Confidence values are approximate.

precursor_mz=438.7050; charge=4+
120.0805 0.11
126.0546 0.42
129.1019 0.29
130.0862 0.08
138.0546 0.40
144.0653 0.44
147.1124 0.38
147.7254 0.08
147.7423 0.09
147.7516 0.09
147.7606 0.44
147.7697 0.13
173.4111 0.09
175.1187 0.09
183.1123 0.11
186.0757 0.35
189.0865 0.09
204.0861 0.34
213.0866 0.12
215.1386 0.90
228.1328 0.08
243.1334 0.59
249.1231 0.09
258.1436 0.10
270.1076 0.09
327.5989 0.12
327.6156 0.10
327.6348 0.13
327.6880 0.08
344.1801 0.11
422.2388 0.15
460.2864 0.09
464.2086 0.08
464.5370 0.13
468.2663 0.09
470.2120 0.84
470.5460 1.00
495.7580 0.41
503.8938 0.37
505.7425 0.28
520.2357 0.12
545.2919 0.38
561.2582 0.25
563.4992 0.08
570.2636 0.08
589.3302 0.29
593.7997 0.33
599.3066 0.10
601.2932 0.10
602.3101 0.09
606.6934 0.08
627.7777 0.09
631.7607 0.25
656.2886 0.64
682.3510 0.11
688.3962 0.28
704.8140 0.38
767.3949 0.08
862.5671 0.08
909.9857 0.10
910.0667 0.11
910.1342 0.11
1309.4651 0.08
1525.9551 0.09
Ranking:
#1 LETPGDENEHAHFQK | 99%
Molecular formula: C75H110N22O27
Theoretical neutral mass: 1750.7911 Da
Precursor error: -0.1 ppm
Share of listed intensity explained: 48%
From protein: Amyloid-beta precursor protein (APP, P05067)
Protein positions: 379-393
Protein's organism: Homo sapiens
Observed mass: 1750.791 Da
Specificity: one end was not made by the enzyme
Order taken from the database: L1-E2, N8-E9, H10-H12, F13-Q14
Explained peaks:
y12³⁺+i	470.5460
a2	215.1386
y12³⁺	470.2120
y11²⁺	656.2886
b2	243.1334
y12²⁺	704.8140
y1	147.1124
y13³⁺	503.8938
y1-H2O	129.1019
y8²⁺	505.7425
y9-H2O²⁺	561.2582
y3	422.2388
Imm-F	120.0805
b3	344.1801
y2-NH3	258.1436
y10²⁺	627.7777
internal PGD	270.1076
y1-NH3	130.0862
y6	767.3949
y9²⁺	570.2636

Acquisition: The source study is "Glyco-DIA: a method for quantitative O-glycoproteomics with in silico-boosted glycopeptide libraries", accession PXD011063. The material is from Homo sapiens. Experimental condition: material: cells; extract: tryptic digest, VVA lectin enrichment (Tn glycopeptides). Proteins were subjected to digestion with trypsin. Instrument and fragmentation method: Orbitrap Fusion, HCD.